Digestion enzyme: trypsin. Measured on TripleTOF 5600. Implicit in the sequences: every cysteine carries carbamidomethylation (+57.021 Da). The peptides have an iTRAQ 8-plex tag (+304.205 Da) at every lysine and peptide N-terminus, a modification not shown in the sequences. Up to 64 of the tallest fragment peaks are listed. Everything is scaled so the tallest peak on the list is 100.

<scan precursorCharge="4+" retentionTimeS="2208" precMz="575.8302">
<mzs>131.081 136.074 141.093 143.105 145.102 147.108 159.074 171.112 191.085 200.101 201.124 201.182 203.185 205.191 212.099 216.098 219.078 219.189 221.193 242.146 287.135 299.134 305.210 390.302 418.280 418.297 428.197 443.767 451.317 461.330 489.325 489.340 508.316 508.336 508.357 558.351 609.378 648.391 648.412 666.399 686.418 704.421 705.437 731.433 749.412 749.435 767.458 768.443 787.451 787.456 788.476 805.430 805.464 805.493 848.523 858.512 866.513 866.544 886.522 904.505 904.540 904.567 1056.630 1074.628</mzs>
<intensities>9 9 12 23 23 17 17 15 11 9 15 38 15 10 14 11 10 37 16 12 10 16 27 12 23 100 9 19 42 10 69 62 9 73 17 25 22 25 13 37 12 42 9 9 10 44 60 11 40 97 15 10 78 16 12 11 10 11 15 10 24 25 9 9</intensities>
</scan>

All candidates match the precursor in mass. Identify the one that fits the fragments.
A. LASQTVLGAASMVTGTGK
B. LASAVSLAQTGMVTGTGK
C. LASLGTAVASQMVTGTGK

LASQTVLGAASMVTGTGK (A). b and y ion matches: 12 for A, 8 for B and 8 for C.

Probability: 99%
Labelled peaks: b1 = 418.297, b5-H2O = 787.456, b5 = 805.464, y2 = 508.336, b2 = 489.340, y5 = 767.458, y5-H2O = 749.435, b4 = 704.421, y1 = 451.317, y4 = 666.399, tag ion = 305.210, y4-H2O = 648.391, b3-H2O = 558.351, b6 = 904.540, y3 = 609.378, int. AS = 159.074, int. LG = 171.112, b6-H2O = 886.522, int. TV = 201.124, b4-H2O = 686.418, int. LGA = 242.146, a1 = 390.302, y6-H2O = 848.523, int. SM-CO = 191.085, int. SQ = 216.098, int. SM = 219.078, int. ASQ = 287.135, a2 = 461.330, y6 = 866.513, b8 = 1074.628, int. AS-CO = 131.081, int. GAA = 200.101, b8-H2O = 1056.630